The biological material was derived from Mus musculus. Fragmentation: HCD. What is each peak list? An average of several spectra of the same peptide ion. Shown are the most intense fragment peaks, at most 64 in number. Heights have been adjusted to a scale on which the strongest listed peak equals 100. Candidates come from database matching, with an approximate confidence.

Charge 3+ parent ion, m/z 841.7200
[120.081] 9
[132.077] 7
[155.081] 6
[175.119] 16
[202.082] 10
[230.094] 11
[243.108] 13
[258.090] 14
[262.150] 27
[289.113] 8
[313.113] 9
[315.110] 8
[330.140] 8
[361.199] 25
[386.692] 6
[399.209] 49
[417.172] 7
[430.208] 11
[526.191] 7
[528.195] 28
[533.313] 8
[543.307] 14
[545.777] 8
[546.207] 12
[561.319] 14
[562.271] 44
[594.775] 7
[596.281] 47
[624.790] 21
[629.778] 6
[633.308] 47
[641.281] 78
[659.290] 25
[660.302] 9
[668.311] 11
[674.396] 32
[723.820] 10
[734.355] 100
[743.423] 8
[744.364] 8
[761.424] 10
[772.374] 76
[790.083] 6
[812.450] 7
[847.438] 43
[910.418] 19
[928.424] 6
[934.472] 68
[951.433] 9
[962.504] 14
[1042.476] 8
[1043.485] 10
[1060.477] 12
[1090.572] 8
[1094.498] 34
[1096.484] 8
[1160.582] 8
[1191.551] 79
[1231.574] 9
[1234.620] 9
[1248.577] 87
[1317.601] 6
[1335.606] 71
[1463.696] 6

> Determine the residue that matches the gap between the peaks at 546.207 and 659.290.
The step is 113.083; leucine or isoleucine (L/I) has residue mass 113.084 and matches it.

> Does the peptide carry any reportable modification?
Yes. To report: an iTRAQ 4-plex tag on the N-terminus, phosphorylation on S1 and carbamidomethylation on C13.

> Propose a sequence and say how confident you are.
(itraq4)-S(ph)FSLLSSNQSGPC(cam)SLTAYHSR, 99%

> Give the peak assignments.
[(120.081, "imm. F"), (155.081, "int GP"), (175.119, "y1"), (202.082, "int SN"), (230.094, "int PC(cam)-CO"), (243.108, "int NQ"), (258.090, "int PC(cam)"), (262.150, "y2"), (289.113, "int SSN"), (315.110, "int GPC(cam)"), (330.140, "int SNQ"), (361.199, "b2-H3PO4"), (399.209, "y3"), (417.172, "int SSNQ"), (528.195, "b3-H2O"), (546.207, "b3"), (561.319, "b4-H3PO4"), (562.271, "y4"), (596.281, "y10 2+"), (624.790, "y11 2+"), (633.308, "y5"), (641.281, "b4-H2O"), (659.290, "b4"), (660.302, "b4 iso1"), (668.311, "y12 2+"), (674.396, "b5-H3PO4"), (723.820, "y13-NH3 2+"), (734.355, "y6"), (761.424, "b6-H3PO4"), (772.374, "b5"), (847.438, "y7"), (928.424, "b7-H2O"), (934.472, "y8"), (962.504, "b8-H3PO4"), (1042.476, "b8-H2O"), (1043.485, "b8-H2O iso1"), (1060.477, "b8"), (1094.498, "y9"), (1191.551, "y10"), (1234.620, "b11-H3PO4"), (1248.577, "y11"), (1317.601, "y12-H2O"), (1335.606, "y12")]

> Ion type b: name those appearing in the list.
b3, b4, b5 and b8.

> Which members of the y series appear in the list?
y1, y2, y3, y4, y5, y6, y7, y8, y9, y10, y11 and y12.